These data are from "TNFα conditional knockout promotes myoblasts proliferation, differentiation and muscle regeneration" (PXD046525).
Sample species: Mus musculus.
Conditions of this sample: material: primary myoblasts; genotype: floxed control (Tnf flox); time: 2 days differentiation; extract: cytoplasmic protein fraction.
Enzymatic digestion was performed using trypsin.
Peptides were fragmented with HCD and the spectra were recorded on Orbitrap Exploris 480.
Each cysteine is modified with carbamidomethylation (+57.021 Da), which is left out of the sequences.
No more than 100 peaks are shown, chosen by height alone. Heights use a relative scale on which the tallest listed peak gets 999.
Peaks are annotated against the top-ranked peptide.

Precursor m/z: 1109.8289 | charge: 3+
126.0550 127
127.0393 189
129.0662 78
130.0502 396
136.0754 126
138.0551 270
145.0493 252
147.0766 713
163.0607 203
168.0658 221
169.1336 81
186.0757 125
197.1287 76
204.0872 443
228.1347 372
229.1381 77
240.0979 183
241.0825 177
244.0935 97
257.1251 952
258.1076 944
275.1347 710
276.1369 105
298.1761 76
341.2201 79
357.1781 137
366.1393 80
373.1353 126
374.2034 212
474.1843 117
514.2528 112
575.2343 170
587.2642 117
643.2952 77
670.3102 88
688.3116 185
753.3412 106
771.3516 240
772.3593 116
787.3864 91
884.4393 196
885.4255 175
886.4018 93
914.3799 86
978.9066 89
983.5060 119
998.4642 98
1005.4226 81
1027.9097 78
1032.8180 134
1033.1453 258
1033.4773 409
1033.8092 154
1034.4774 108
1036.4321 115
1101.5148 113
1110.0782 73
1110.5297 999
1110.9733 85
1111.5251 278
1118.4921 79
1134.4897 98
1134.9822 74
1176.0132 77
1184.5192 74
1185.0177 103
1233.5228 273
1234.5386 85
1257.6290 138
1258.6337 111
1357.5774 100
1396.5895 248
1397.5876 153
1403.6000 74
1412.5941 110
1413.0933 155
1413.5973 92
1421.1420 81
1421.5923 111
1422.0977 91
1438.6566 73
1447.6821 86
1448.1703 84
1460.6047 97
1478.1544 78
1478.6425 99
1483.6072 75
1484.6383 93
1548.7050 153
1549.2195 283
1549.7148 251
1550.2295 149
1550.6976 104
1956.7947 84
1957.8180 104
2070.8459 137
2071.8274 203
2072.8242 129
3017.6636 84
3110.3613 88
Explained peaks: y(1)-H2O 129.0662; y(1)-NH3 130.0502; imm(Y) 136.0754; y(1) 147.0766; y(2)-H2O 257.1251; y(2)-NH3 258.1076; y(2) 275.1347; y(2) isotope 276.1369; internal PVT 298.1761; internal QIV 341.2201; y(3)-NH3 357.1781; internal NEE 373.1353; y(3) 374.2034; internal TNEE 474.1843; internal PVTTD 514.2528; internal PVTTDE 643.2952; b(7) 753.3412; b(16)(2+) 914.3799; b(17)(2+) 978.9066; b(9) 1005.4226; b(10) 1118.4921; b(21)-NH3(2+) 1176.0132; b(21)(2+) 1184.5192; b(21)(2+) isotope 1185.0177; b(11) 1233.5228; y(11) 1257.6290; y(11) isotope 1258.6337; b(12) 1396.5895; b(12) isotope 1397.5876; b(25)-NH3(2+) 1412.5941; b(25)-NH3(2+) isotope 1413.0933; b(25)-NH3(2+) 2nd isotope 1413.5973; b(13) 1483.6072; y(26)(2+) 1548.7050; y(26)(2+) isotope 1549.2195; y(26)(2+) 2nd isotope 1549.7148; y(26)(2+) 3rd isotope 1550.2295; b(17) 1956.7947; b(18) 2070.8459
Rank 1: GSSYQVMDHLDYSTNEENPVTTDEQIVQQ
Probability correct: 99%
Modifications: none; Theoretical neutral mass: 3326.4521 Da; Share of listed intensity explained: 46%; Organism: Mus musculus; Order not shown by the fragments: G1-S3, Y4-M7, D8-H9, T14-E16, P19-T21, T22-I26